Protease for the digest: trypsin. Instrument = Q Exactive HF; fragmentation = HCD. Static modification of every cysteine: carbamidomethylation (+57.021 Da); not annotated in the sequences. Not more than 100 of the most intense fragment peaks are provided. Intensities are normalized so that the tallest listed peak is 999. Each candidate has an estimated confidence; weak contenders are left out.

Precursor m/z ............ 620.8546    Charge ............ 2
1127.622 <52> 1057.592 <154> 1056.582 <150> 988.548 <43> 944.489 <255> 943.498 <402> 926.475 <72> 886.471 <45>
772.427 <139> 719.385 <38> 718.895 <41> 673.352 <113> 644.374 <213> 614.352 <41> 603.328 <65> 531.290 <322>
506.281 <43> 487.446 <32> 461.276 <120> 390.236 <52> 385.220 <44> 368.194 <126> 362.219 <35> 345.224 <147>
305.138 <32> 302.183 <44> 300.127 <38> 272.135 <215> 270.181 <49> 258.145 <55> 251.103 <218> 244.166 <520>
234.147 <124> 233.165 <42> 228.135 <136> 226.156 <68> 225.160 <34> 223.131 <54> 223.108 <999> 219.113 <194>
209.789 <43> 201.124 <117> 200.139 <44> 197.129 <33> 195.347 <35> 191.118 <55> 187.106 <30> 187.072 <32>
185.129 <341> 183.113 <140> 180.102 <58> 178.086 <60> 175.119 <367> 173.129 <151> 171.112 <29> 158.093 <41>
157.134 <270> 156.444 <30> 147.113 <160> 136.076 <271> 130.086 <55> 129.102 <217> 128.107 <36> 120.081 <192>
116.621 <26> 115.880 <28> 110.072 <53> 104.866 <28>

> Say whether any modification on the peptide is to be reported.
Nope.

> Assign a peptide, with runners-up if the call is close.
IALGNQLGEGIR 99%

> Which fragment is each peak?
175.119 is y1, 345.224 is y3, 531.290 is y5, 644.374 is y6, 772.427 is y7, 886.471 is y8, 943.498 is y9, 1056.582 is y10, 1127.622 is y11, 185.129 is b2, 158.093 is y1-NH3, 926.475 is y9-NH3, 157.134 is a2, 1057.592 is y10 isotope

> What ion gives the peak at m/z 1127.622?
The peak at m/z 1127.622 comes from y11, that is, the last 11 residues (ALGNQLGEGIR), charge 1+.

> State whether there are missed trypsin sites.
No, none.

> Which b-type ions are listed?
b2.

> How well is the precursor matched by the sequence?
With a calculated m/z of 620.8540, the error comes to +0.9 ppm.